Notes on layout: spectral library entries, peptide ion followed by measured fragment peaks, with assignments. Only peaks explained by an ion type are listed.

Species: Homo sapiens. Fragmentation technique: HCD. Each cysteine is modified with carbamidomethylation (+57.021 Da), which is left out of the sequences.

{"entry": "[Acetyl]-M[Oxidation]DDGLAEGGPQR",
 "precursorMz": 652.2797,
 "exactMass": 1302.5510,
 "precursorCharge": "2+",
 "mzs": [1114.51, 1096.50, 999.48, 884.46, 827.43, 714.35, 696.34, 643.31, 625.31, 590.21, 514.27, 497.24, 477.13, 459.12, 457.25, 440.22, 420.11, 413.13, 400.23, 383.20, 356.11, 305.08, 303.18, 288.08, 286.15, 231.06, 226.12, 190.05, 175.12, 162.06, 158.09],
 "intensities": [117, 36, 50, 154, 64, 833, 58, 485, 61, 87, 771, 39, 473, 67, 180, 30, 70, 61, 122, 64, 28, 56, 27, 157, 28, 44, 43, 999, 137, 87, 27],
 "annotation": ["y11", "y11-18", "y10", "y9", "y8", "y7", "y7-18", "y6", "y6-18", "b5", "y5", "y5-17", "b4", "b4-18", "y4", "y4-17", "b3", "b4-64", "y3", "y3-17", "b3-64", "b2", "y2", "internal DDG", "y2-17", "internal DD", "internal PQ", "b1", "y1", "a1", "y1-17"]}
Reliability: almost certain

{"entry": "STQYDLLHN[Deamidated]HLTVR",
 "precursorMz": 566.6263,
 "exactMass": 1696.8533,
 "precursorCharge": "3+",
 "mzs": [990.55, 877.46, 755.39, 747.38, 746.89, 746.39, 740.40, 691.87, 691.37, 682.36, 625.38, 609.83, 600.83, 560.95, 552.32, 496.28, 495.78, 488.32, 486.77, 479.26, 439.24, 430.23, 392.18, 375.23, 370.71, 313.19, 299.13, 279.10, 257.16, 253.09, 251.15, 230.11, 229.12, 201.12, 189.09, 175.12, 171.08, 161.09, 136.08, 110.07],
 "intensities": [143, 619, 148, 670, 483, 147, 999, 711, 424, 85, 990, 306, 70, 132, 179, 173, 145, 253, 58, 73, 368, 235, 254, 207, 81, 159, 228, 155, 71, 209, 62, 61, 53, 55, 352, 232, 358, 399, 254, 424],
 "annotation": ["y8", "y7", "y12^2", "y12-17^2 iso1", "y12-17^2", "y12-18^2", "y6", "y11^2 iso1", "y11^2", "y11-18^2", "y5", "y10^2", "y10-18^2", "prec-17^3", "y9^2", "y8^2 iso1", "y8^2", "y4", "y8-18^2", "internal DLLH", "y7^2", "y7-18^2", "internal YDL", "y3", "y6^2", "y5^2", "b3-18", "internal YD", "y2-17", "internal HN[Deamidated]", "internal LH", "internal TQ", "internal DL", "internal TV", "b2", "y1", "b2-18", "a2", "Imm-Y", "Imm-H"]}
Reliability: almost certain